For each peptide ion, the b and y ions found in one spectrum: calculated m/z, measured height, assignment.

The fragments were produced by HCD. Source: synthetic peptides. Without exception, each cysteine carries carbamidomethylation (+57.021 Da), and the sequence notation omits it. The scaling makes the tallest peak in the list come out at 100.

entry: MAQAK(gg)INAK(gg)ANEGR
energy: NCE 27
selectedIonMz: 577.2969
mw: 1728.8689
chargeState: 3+
masses: [203.085, 232.140, 331.143, 361.183, 394.704, 402.181, 430.223, 475.226, 487.244, 543.786, 546.263, 592.814, 628.332, 644.318, 664.855, 700.374, 757.403, 764.403, 788.401, 799.922, 859.438, 871.445, 942.483, 973.481, 1086.565, 1328.703]
heights: [40, 14, 27, 6, 12, 8, 19, 30, 24, 16, 68, 3, 3, 12, 54, 100, 14, 47, 25, 69, 18, 5, 5, 30, 19, 2]
label: ["b2", "y2", "b3", "y3", "y6^2+", "b4", "y7^2+", "y4", "y8^2+", "y9^2+", "y5", "b9^2+", "b10^2+", "b5", "y10^2+", "y11^2+", "b6", "y12^2+", "y6", "y13^2+", "y7", "b7", "b8", "y8", "y9", "y10"]

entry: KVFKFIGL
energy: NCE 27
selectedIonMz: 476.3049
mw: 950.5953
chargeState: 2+
masses: [132.102, 189.123, 228.171, 302.207, 325.705, 375.239, 382.247, 410.758, 449.276, 503.334, 577.371, 650.402, 724.439, 763.487, 820.508, 823.508]
heights: [10, 33, 13, 6, 1, 10, 12, 4, 7, 7, 13, 9, 100, 23, 10, 57]
label: ["y1", "y2", "b2", "y3", "b5^2+", "b3", "b6^2+", "b7^2+", "y4", "b4", "y5", "b5", "y6", "b6", "b7", "y7"]

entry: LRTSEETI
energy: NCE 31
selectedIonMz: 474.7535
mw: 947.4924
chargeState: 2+
masses: [132.102, 233.150, 270.192, 294.161, 358.682, 371.240, 409.206, 418.211, 458.272, 587.315, 716.357, 817.405]
heights: [44, 31, 4, 2, 2, 2, 6, 7, 8, 42, 100, 44]
label: ["y1", "y2", "b2", "b5^2+", "b6^2+", "b3", "b7^2+", "y7^2+", "b4", "b5", "b6", "b7"]

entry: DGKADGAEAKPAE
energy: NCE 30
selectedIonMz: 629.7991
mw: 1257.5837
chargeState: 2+
masses: [148.060, 301.151, 316.150, 372.188, 444.245, 487.215, 515.282, 520.754, 543.775, 556.273, 572.286, 615.273, 644.325, 744.316, 772.384, 815.353, 887.411, 943.448, 958.448]
heights: [9, 13, 100, 31, 11, 27, 8, 6, 24, 16, 32, 7, 10, 12, 23, 17, 30, 44, 36]
label: ["y1", "b3", "y3", "b4", "y4", "b5", "y5", "b11^2+", "y11^2+", "b12^2+", "y12^2+", "b7", "y6", "b8", "y8", "b9", "y9", "b10", "y10"]

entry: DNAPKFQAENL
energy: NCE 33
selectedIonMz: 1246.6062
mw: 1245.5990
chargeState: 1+
masses: [230.077, 246.145, 301.114, 398.167, 446.225, 526.262, 574.283, 673.330, 721.352, 801.389, 849.446, 872.426, 946.499, 1001.469, 1017.536, 1115.512, 1131.579]
heights: [40, 5, 39, 15, 5, 13, 6, 83, 6, 41, 9, 17, 100, 14, 16, 12, 12]
label: ["b2", "y2", "b3", "b4", "y4", "b5", "y5", "b6", "y6", "b7", "y7", "b8", "y8", "b9", "y9", "b10", "y10"]

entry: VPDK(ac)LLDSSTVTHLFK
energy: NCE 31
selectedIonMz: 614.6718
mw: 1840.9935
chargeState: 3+
masses: [147.113, 197.128, 272.666, 294.181, 312.155, 323.190, 354.718, 372.724, 407.265, 412.232, 423.248, 455.748, 466.764, 482.261, 499.264, 510.280, 544.324, 549.787, 567.793, 595.345, 624.335, 645.372, 649.846, 680.877, 708.429, 718.375, 744.440, 765.930, 774.917, 823.456, 845.488, 848.451, 871.970, 910.488, 932.520, 997.520, 1019.552, 1098.568, 1134.579, 1247.663, 1298.684, 1360.747]
heights: [20, 7, 4, 28, 4, 12, 3, 12, 20, 8, 15, 6, 16, 28, 9, 15, 30, 2, 7, 59, 8, 100, 3, 6, 22, 10, 62, 8, 6, 46, 50, 2, 28, 9, 27, 1, 21, 6, 26, 14, 1, 6]
label: ["y1", "b2", "y4^2+", "y2", "b3", "y5^2+", "b6^2+", "y6^2+", "y3", "b7^2+", "y7^2+", "b8^2+", "y8^2+", "b4", "b9^2+", "y9^2+", "y4", "b10^2+", "y10^2+", "b5", "y11^2+", "y5", "b12^2+", "y12^2+", "b6", "b13^2+", "y6", "y13^2+", "b14^2+", "b7", "y7", "b15^2+", "y15^2+", "b8", "y8", "b9", "y9", "b10", "y10", "y11", "b12", "y12"]

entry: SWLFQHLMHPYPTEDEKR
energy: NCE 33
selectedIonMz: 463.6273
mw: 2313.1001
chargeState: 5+
masses: [152.111, 175.119, 216.632, 274.119, 274.145, 303.214, 338.667, 378.852, 387.203, 389.190, 424.539, 432.257, 437.717, 519.249, 547.283, 551.600, 567.775, 594.286, 636.304, 643.309, 676.326, 701.825, 758.367, 769.374, 777.374, 799.389, 826.896, 874.427, 912.473, 1037.490, 1043.513, 1134.543]
heights: [1, 29, 19, 42, 5, 26, 1, 18, 4, 4, 3, 16, 100, 25, 25, 9, 16, 3, 3, 7, 23, 2, 6, 1, 32, 2, 9, 87, 3, 5, 3, 10]
label: ["y2^2+", "y1", "y3^2+", "b2", "y4^2+", "y2", "y5^2+", "y9^3+", "b3", "y6^2+", "y10^3+", "y3", "y7^2+", "y8^2+", "y4", "y13^3+", "y9^2+", "y14^3+", "y10^2+", "y15^3+", "y5", "y11^2+", "y12^2+", "b12^2+", "y6", "b6", "y13^2+", "y7", "b7", "y8", "b8", "y9"]

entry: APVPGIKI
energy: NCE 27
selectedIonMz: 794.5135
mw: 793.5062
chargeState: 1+
masses: [169.097, 260.197, 268.166, 365.218, 422.240, 527.355, 535.324, 626.424, 663.419, 723.476]
heights: [3, 7, 13, 1, 3, 100, 17, 5, 7, 3]
label: ["b2", "y2", "b3", "b4", "b5", "y5", "b6", "y6", "b7", "y7"]

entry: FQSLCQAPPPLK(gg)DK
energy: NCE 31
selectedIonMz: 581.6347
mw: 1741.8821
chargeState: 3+
masses: [147.113, 262.140, 276.134, 357.711, 363.166, 406.237, 454.764, 476.250, 504.278, 617.362, 636.281, 714.414, 764.340, 811.467, 835.377, 908.520, 979.557]
heights: [6, 2, 13, 9, 5, 48, 98, 9, 9, 7, 10, 67, 21, 100, 19, 99, 7]
label: ["y1", "y2", "b2", "y5^2+", "b3", "y6^2+", "y7^2+", "b4", "y3", "y4", "b5", "y5", "b6", "y6", "b7", "y7", "y8"]

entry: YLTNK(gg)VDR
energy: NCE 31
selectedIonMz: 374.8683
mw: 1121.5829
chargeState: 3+
masses: [175.119, 277.155, 290.146, 316.180, 373.201, 378.202, 389.214, 423.725, 492.245, 631.352, 745.395, 846.443]
heights: [69, 18, 70, 9, 6, 5, 100, 3, 3, 44, 31, 15]
label: ["y1", "b2", "y2", "y4^2+", "y5^2+", "b3", "y3", "y6^2+", "b4", "y4", "y5", "y6"]

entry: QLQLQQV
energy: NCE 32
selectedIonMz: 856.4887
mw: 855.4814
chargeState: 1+
masses: [118.086, 242.150, 246.145, 370.208, 374.203, 483.293, 487.287, 611.351, 615.346, 739.410]
heights: [1, 53, 17, 100, 8, 22, 3, 10, 3, 4]
label: ["y1", "b2", "y2", "b3", "y3", "b4", "y4", "b5", "y5", "b6"]

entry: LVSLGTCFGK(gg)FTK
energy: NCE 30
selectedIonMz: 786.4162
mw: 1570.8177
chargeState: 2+
masses: [147.113, 213.160, 248.160, 300.192, 395.229, 501.247, 551.771, 580.282, 636.824, 680.340, 694.388, 841.457, 1001.487, 1102.535, 1159.556, 1272.641, 1359.673]
heights: [11, 63, 12, 39, 12, 9, 7, 19, 9, 32, 29, 31, 33, 24, 100, 12, 48]
label: ["y1", "b2", "y2", "b3", "y3", "y7^2+", "y8^2+", "y9^2+", "y10^2+", "y11^2+", "y5", "y6", "y7", "y8", "y9", "y10", "y11"]

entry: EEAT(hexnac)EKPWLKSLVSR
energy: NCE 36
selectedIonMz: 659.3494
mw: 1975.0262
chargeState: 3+
masses: [175.119, 259.092, 262.151, 330.130, 361.219, 543.327, 561.336, 607.374, 671.896, 689.430, 802.515, 988.594, 1085.647, 1213.742, 1342.784]
heights: [5, 11, 1, 6, 3, 13, 17, 9, 1, 14, 10, 7, 100, 9, 5]
label: ["y1", "b2", "y2", "b3", "y3", "y9^2+", "y5", "y10^2+", "y11^2+", "y6", "y7", "y8", "y9", "y10", "y11"]